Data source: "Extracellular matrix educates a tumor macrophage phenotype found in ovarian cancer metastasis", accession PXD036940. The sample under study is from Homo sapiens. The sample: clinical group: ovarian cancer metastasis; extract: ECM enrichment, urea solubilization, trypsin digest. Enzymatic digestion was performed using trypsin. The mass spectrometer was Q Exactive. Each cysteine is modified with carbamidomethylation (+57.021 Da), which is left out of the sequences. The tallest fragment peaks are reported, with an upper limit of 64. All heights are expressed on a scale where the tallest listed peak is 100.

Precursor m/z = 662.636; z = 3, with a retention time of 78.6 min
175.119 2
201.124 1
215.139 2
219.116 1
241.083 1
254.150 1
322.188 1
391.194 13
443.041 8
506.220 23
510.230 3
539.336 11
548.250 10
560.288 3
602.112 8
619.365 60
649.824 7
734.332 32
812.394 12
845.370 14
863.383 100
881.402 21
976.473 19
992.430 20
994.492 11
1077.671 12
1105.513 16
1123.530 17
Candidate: ELEGHISDLQ(+0.98)EDLDSER
Match confidence: good
Elemental formula: C81H128N22O36 | Monoisotopic mass: 1984.8862 Da | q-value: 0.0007 | Protein: Myosin-11 (MYH11, P35749) | Protein positions: 1115-1131 | Neutral mass: 1984.886 Da | Order not shown by the fragments: E1-D8, D12-L13, S15-E16
Ion assignments: 175.12 [y1+], 201.12 [int. IS], 215.14 [a2+], 391.19 [y3+], 506.22 [y4+], 548.25 [b5-H2O+], 734.33 [y6+], 845.37 [y7-H2O+], 863.38 [y7+], 881.40 [b8+], 976.47 [b9-H2O+], 992.43 [y8+], 994.49 [b9+], 1105.51 [y9+], 1123.53 [b10+]